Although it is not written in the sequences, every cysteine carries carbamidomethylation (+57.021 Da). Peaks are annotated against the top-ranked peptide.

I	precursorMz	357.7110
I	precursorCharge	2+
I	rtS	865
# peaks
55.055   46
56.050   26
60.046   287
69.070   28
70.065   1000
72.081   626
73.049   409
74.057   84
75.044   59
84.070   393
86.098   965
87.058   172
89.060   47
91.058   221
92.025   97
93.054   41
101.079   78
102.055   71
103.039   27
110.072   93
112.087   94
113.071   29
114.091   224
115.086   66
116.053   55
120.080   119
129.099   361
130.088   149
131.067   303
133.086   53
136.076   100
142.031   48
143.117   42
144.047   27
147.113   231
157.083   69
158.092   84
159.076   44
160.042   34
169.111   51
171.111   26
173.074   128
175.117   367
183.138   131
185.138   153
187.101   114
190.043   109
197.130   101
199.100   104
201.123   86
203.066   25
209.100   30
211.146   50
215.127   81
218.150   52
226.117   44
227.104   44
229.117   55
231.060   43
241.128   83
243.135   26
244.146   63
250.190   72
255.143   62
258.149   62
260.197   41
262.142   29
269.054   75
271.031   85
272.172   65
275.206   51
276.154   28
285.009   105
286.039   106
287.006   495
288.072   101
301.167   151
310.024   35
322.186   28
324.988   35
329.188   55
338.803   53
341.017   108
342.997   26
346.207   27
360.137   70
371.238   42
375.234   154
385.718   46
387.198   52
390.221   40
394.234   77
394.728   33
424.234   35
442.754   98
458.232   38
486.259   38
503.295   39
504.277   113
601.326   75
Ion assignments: {"70.065": "Imm-P", "86.098": "Imm-L/I", "130.088": "y1-NH3", "147.113": "y1", "201.123": "y2-NH3", "218.150": "y2", "301.167": "y6++", "329.188": "b3", "601.326": "y6"}
Possible peptides:
1. LQSPAAK (0.80)
Precursor neutral mass: 713.407 Da

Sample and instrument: Taxon: Mus musculus. Recorded for this sample: strain: C57BL/6J; material: retina; extract: global proteome (no glycan enrichment). enzyme=trypsin. MS used: LTQ Orbitrap Velos.